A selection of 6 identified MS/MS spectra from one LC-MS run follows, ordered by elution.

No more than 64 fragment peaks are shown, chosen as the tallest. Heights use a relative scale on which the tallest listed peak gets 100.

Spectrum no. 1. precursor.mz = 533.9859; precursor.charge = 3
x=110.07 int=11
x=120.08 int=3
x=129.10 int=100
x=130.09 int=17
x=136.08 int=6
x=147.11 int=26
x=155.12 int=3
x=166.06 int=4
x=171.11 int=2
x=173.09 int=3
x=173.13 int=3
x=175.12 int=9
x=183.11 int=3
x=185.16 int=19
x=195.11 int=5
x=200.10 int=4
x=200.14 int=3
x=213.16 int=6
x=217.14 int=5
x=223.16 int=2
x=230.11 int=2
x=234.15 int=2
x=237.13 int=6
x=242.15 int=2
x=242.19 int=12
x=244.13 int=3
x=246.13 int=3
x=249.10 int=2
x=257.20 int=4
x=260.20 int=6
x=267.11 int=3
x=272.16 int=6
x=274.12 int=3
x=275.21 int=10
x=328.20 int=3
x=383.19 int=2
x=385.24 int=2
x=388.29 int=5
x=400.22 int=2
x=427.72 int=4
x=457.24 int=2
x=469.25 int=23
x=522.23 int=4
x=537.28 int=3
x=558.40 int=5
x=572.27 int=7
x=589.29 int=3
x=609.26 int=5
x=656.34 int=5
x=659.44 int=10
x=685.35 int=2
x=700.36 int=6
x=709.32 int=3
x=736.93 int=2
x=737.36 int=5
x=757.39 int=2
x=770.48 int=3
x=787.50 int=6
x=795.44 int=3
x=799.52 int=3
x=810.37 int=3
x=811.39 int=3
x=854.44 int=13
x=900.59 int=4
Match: KAQEDKLQTAVLKK
Assignment confidence: 99%
What each peak is:
mz,ion
129.10,y1-H2O
130.09,y1-NH3
147.11,y1
183.11,b2-NH3
200.14,b2
257.20,y2-H2O
272.16,TAV internal
275.21,y2
328.20,b3
385.24,TAVL internal
388.29,y3
400.22,QTAV internal
457.24,b4
558.40,y5
572.27,b5
659.44,y6
700.36,b6
770.48,y7-NH3
787.50,y7
795.44,b7-H2O
900.59,y8

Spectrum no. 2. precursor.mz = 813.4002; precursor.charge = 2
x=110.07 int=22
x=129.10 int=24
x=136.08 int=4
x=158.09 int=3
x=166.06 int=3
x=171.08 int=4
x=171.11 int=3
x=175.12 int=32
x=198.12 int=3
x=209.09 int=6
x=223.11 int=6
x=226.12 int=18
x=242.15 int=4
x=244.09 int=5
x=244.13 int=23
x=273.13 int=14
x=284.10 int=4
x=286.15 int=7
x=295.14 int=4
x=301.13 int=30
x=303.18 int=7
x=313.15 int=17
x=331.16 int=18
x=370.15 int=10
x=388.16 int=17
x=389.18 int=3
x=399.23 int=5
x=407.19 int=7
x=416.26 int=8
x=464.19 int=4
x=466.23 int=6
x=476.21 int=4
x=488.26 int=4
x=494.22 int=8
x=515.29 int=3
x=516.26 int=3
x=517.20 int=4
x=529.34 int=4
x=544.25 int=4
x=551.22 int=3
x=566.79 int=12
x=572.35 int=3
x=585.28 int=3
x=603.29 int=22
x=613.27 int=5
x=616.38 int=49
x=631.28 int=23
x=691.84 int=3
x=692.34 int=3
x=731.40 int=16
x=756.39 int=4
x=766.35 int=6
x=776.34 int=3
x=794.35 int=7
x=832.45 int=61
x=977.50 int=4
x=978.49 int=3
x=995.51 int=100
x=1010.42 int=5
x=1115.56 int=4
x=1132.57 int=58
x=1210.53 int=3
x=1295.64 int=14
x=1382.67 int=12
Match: N[Deamidated]KSYHYTDSLLQR
Assignment confidence: 99%
What each peak is:
mz,ion
110.07,imm. H
136.08,imm. Y
158.09,y1-NH3
175.12,y1
226.12,b2-H2O
242.15,LQ internal
244.13,b2
273.13,YH-CO internal
286.15,y2-NH3
301.13,YH internal
303.18,y2
313.15,b3-H2O
331.16,b3
370.15,SYH-H2O internal
388.16,SYH internal
399.23,y3-NH3
416.26,y3
464.19,YHY internal
466.23,a4
476.21,b4-H2O
494.22,b4
516.26,KSYH internal
517.20,HYTD internal
529.34,y4
551.22,SYHY internal
566.79,y9²⁺
603.29,a5
613.27,b5-H2O
616.38,y5
631.28,b5
691.84,y11²⁺
692.34,y11²⁺ M+1
731.40,y6
766.35,a6
776.34,b6-H2O
794.35,b6
832.45,y7
977.50,y8-H2O
978.49,y8-NH3
995.51,y8
1010.42,b8
1115.56,y9-NH3
1132.57,y9
1210.53,b10
1295.64,y10
1382.67,y11

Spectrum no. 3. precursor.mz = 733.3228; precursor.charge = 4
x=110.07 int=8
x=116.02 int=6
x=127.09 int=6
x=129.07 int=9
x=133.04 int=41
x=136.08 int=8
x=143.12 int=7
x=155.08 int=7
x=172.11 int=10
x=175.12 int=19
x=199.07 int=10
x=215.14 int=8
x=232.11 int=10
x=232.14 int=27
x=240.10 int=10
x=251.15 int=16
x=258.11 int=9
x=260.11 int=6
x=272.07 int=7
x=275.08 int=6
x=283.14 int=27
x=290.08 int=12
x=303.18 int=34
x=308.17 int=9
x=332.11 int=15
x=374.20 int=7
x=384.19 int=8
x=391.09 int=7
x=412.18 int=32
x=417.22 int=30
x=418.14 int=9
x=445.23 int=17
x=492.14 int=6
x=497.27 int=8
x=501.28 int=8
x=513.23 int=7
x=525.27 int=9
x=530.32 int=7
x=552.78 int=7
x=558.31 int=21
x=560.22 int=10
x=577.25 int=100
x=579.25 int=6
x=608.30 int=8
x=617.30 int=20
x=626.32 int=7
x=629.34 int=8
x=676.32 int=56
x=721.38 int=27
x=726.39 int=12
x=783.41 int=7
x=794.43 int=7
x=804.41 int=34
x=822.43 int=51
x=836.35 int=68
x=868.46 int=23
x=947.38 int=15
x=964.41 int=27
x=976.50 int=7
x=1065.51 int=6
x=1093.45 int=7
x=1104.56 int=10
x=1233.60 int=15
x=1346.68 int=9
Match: LHGHLYTPGQEITN[Deamidated]DC[Carbamidomethyl]EQC[Carbamidomethyl]VC[Carbamidomethyl]NAGR
Assignment confidence: 95%
What each peak is:
mz,ion
110.07,imm. H
127.09,PG-CO internal
129.07,AG internal
133.04,imm. C(cam)
136.08,imm. Y
155.08,PG internal
175.12,y1
215.14,IT internal
232.11,C[Carbamidomethyl]V-CO internal
232.14,y2
240.10,QE-H2O internal
251.15,b2
258.11,QE internal
260.11,C[Carbamidomethyl]V internal
272.07,C[Carbamidomethyl]E-H2O internal
275.08,C[Carbamidomethyl]N internal
283.14,PGQ internal
290.08,C[Carbamidomethyl]E internal
303.18,y3
308.17,b3
332.11,TN[Deamidated]D internal
384.19,TPGQ internal
391.09,N[Deamidated]DC[Carbamidomethyl] internal
412.18,PGQE internal
417.22,y4
418.14,C[Carbamidomethyl]EQ internal
445.23,b4
492.14,TN[Deamidated]DC[Carbamidomethyl] internal
525.27,PGQEI internal
530.32,a5
552.78,b10²⁺
558.31,b5
560.22,y5-NH3
577.25,y5
608.30,b11-H2O²⁺
617.30,b11²⁺
626.32,PGQEIT internal
676.32,y6
721.38,b6
794.43,a7
804.41,b7-H2O
822.43,b7
836.35,y7
947.38,y8-NH3
964.41,y8
976.50,b9
1093.45,y9
1104.56,b10
1233.60,b11
1346.68,b12

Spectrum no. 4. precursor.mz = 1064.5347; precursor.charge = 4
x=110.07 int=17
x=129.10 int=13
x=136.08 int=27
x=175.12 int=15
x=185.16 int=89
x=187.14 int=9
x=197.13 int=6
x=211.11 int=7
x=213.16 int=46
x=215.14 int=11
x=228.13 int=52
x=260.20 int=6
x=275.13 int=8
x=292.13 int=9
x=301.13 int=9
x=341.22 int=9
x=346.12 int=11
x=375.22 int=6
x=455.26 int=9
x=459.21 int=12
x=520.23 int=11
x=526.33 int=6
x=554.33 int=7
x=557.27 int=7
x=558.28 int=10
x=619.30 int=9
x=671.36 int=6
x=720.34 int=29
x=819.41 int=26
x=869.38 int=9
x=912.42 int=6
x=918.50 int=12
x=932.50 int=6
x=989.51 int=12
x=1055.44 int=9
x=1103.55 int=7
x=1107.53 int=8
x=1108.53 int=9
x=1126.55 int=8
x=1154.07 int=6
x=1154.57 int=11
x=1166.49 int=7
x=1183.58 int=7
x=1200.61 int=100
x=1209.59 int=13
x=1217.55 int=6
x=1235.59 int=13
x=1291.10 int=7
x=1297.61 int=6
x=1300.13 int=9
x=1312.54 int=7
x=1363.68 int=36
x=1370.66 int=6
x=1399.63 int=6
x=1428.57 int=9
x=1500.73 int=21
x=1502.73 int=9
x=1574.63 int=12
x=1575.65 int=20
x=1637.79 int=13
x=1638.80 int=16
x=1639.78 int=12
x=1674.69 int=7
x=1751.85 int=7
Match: VLTDELKHGMTLTSMYQNSNIQIHHYPNGIVTVNC[Carbamidomethyl]AR
Assignment confidence: 90%
What each peak is:
mz,ion
110.07,imm. H
136.08,imm. Y
175.12,y1
185.16,a2
187.14,LT-CO internal
197.13,LT-H2O internal
213.16,b2
215.14,LT internal
228.13,NI internal
275.13,HH internal
292.13,YQ internal
301.13,HY internal
346.12,TDE internal
459.21,LTDE internal
520.23,y4
558.28,b5
619.30,y5
671.36,b6
720.34,y6
819.41,y7
918.50,b8-H2O
932.50,y8
989.51,y9
1103.55,y10
1108.53,b29³⁺
1154.07,y20²⁺
1154.57,y20²⁺ M+1
1183.58,y11-NH3
1200.61,y11
1209.59,y21-NH3²⁺
1363.68,y12
1500.73,y13
1637.79,y14
1638.80,y14 M+1

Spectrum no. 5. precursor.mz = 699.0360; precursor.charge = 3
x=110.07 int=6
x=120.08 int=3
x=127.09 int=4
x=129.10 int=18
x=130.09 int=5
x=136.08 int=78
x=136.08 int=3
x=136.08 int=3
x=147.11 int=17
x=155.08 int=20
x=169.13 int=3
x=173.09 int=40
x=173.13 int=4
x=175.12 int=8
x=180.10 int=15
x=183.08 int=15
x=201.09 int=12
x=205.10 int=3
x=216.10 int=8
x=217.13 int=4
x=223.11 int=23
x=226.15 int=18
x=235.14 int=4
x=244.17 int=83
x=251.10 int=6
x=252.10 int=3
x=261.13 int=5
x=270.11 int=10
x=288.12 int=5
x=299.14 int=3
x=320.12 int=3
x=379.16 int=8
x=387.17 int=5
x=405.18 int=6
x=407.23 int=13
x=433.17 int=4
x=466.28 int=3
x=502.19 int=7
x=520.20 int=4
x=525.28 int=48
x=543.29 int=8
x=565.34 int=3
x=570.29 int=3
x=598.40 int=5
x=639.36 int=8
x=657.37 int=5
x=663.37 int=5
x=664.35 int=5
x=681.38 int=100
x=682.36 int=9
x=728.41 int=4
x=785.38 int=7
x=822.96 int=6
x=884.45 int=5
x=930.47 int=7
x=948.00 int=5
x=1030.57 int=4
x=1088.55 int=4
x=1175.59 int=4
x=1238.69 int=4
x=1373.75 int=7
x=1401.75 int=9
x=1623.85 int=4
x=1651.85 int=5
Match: EASYSLIRKYVSQYYPK
Assignment confidence: 99%
What each peak is:
mz,ion
129.10,y1-H2O
130.09,y1-NH3
136.08,imm. Y
147.11,y1
173.09,a2
183.08,b2-H2O
201.09,b2
216.10,SQ internal
223.11,SY-CO internal
226.15,y2-H2O
244.17,y2
251.10,SY internal
270.11,b3-H2O
288.12,b3
379.16,SQY internal
407.23,y3
433.17,b4-H2O
520.20,b5-H2O
570.29,y4
785.38,y6
822.96,y13²⁺
884.45,y7
948.00,y15²⁺
1030.57,b9-H2O

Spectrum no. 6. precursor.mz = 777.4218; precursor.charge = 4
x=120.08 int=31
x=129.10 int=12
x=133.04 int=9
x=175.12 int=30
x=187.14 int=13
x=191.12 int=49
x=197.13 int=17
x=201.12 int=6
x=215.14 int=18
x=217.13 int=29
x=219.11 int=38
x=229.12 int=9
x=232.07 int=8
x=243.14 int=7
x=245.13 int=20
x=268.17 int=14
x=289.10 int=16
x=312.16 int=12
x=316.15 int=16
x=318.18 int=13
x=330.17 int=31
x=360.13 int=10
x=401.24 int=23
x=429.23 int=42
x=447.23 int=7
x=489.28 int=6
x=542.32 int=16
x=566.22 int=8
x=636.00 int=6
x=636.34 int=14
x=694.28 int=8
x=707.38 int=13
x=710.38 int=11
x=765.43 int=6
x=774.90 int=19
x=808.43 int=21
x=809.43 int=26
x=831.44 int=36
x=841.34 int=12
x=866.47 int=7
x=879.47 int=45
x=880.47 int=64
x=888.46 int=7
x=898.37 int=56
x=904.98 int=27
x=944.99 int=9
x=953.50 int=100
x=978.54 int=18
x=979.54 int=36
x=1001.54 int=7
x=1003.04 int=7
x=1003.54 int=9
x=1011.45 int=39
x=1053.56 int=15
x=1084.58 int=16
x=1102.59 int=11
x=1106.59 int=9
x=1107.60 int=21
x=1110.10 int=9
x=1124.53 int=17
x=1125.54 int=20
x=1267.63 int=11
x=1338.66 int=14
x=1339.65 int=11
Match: AFVEAQNKITVPFLEQC[Carbamidomethyl]PIRGLYKER
Assignment confidence: 99%
What each peak is:
mz,ion
120.08,imm. F
133.04,imm. C(cam)
175.12,y1
191.12,a2
219.11,b2
318.18,b3
447.23,b4
636.00,y15³⁺
636.34,y15³⁺ M+1
710.38,y11²⁺
765.43,y6
774.90,y12²⁺
831.44,y13²⁺
888.46,b8
904.98,y14²⁺
944.99,y15-NH3²⁺
953.50,y15²⁺
1001.54,b9
1003.04,y16²⁺
1003.54,y16²⁺ M+1
1053.56,y17²⁺
1084.58,b10-H2O
1102.59,b10
1110.10,y18²⁺

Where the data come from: Source organism: Homo sapiens. Recorded for this sample: clinical group: histologically normal; time: adult; material: rectum; extract: basic reversed-phase peptide fractionation; method: basic reversed-phase fractionation, LTQ Orbitrap Elite; fraction: 05. The protein sample was treated with trypsin for digestion. The peptide ions were fragmented by HCD.